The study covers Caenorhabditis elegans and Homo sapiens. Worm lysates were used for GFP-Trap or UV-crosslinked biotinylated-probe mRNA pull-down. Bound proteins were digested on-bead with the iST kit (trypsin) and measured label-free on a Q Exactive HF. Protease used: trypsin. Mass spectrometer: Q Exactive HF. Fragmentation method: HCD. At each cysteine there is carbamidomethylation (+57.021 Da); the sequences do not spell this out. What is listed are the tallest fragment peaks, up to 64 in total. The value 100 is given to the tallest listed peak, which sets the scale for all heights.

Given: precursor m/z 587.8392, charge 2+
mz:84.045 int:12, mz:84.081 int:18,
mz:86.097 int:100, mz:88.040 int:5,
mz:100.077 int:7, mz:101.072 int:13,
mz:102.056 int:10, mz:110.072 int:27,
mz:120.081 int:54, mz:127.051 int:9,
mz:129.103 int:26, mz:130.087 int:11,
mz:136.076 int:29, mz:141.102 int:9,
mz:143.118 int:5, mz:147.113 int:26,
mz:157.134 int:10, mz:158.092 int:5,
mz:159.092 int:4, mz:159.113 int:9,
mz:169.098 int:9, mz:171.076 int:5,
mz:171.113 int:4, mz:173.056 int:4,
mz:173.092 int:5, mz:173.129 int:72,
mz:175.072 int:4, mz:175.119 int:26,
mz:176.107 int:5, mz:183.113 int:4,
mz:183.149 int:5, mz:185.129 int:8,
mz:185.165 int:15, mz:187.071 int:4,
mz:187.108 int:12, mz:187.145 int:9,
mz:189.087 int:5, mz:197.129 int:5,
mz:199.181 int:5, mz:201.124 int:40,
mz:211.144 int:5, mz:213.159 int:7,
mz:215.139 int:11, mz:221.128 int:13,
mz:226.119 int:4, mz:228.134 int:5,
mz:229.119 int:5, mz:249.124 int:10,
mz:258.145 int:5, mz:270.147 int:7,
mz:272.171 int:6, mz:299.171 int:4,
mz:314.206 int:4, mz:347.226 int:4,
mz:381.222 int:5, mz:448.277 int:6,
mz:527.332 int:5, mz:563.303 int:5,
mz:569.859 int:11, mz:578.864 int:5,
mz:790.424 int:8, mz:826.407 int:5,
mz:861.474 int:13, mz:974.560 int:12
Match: TVIANIDTSIK (almost certain, 99%)
PTMs: none
Formula: C51H91N13O18
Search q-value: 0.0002
From protein: C2H2-type domain-containing protein (die-1, A0A131MCL4)
Protein positions: 346-356
Organism: Caenorhabditis elegans
Neutral mass: 1173.664 Da
Explained peaks:
86.10	immonium L/I
173.13	a2
201.12	b2
129.10	y1-H2O
147.11	y1
84.08	immonium K-NH3
861.47	y8
974.56	y9
130.09	y1-NH3
790.42	y7
448.28	y4
88.04	immonium D
563.30	y5
299.17	internal IAN
314.21	b3
183.11	b2-H2O
347.23	y3